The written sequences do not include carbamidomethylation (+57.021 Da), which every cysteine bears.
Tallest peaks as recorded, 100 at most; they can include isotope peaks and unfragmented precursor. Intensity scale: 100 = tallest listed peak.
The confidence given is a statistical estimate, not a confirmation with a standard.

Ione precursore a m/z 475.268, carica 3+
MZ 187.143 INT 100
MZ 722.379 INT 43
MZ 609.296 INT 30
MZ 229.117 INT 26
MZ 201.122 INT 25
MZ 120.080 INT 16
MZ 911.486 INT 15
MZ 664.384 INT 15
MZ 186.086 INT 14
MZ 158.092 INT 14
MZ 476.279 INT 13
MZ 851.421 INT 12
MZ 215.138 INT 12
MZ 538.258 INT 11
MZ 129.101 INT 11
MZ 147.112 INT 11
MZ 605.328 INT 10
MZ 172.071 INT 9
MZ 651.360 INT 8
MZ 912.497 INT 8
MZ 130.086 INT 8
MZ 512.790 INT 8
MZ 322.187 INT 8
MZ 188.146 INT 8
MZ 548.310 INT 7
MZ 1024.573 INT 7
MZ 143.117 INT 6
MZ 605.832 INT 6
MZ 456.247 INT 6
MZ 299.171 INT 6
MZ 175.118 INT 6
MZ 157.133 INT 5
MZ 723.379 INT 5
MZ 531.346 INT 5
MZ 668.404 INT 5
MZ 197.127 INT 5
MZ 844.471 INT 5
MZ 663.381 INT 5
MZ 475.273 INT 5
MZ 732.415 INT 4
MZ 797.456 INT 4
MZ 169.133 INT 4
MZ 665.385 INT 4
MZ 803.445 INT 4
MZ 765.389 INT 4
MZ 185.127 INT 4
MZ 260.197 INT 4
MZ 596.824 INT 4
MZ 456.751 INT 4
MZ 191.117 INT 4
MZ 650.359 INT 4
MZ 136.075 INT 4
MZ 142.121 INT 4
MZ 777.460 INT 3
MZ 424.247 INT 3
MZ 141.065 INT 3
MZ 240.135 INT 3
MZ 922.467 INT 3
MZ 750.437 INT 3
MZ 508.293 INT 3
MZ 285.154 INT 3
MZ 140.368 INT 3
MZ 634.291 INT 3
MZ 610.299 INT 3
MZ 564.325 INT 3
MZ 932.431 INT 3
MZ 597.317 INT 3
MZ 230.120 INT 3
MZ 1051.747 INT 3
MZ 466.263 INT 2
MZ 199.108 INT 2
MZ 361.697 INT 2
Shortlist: {"TINAINEHASILK": 0.99}
Formula: C62H106N18O20; Backbone bonds with an ion: 10 of 12; Protein's organism: Caenorhabditis elegans; Residues the ladder does not order: T1-I2, A9-S10
Peak labels: y1-H2O = 129.101, y1-NH3 = 130.086, y1 = 147.112, y3++ = 187.143, b2-H2O = 197.127, b2 = 215.138, y2 = 260.197, int INA = 299.171, y8++ = 456.247, y8++ M+1 = 456.751, y9++ = 512.790, y5 = 531.346, y10++ = 548.310, y11-NH3++ = 596.824, y11++ = 605.328, y11++ M+1 = 605.832, y6 = 668.404, y7 = 797.456, y8 = 911.486, y8 M+1 = 912.497, y9 = 1024.573

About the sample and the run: The sample comes from Caenorhabditis elegans. Sample conditions: material: embryos; treatment: heat stress (26 °C); extract: GFP-Trap immunoprecipitation. The digest was prepared with trypsin. The peptide ions were fragmented by HCD; the mass spectrometer was Orbitrap Exploris 480.